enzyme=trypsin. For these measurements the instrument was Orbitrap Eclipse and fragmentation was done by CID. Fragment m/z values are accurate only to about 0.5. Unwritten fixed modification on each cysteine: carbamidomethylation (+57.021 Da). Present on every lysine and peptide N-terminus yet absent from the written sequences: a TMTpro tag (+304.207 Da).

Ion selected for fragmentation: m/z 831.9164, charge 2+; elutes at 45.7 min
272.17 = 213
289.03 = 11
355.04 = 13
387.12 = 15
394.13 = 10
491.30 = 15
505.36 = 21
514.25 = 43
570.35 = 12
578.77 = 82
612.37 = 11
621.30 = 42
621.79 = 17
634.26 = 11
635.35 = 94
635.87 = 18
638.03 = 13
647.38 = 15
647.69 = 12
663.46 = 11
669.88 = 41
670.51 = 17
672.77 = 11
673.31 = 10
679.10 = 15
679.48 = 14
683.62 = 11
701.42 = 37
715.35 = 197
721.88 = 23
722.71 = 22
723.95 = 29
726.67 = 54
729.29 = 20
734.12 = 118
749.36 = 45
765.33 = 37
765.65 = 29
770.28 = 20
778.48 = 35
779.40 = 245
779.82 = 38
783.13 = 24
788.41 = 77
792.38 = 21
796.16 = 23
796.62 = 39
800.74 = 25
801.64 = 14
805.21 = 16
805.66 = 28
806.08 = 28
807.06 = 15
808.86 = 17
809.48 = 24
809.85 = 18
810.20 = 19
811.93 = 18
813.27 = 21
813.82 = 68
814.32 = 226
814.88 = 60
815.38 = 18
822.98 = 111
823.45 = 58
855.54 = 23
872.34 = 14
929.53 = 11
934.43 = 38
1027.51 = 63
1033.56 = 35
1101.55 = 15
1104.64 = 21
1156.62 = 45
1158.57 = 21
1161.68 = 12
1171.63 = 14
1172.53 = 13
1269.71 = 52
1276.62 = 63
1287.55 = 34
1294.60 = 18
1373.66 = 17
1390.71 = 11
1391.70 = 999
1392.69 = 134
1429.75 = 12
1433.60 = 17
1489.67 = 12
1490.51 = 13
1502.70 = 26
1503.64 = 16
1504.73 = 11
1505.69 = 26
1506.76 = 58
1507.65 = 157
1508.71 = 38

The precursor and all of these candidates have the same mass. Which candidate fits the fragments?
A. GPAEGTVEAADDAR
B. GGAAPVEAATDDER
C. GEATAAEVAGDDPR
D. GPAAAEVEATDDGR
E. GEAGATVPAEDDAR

C - GEATAAEVAGDDPR. Per candidate, the matched b and y ions number 0 for A, 1 for B, 16 for C, 3 for D and 5 for E.

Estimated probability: 0.99
Labelled peaks:
y2	272.17
a4	635.35
b5	734.12
prec-H2O++	822.98
b7	934.43
b8	1033.56
b9	1104.64
b11	1276.62
b12	1391.70
b12 isotope	1392.69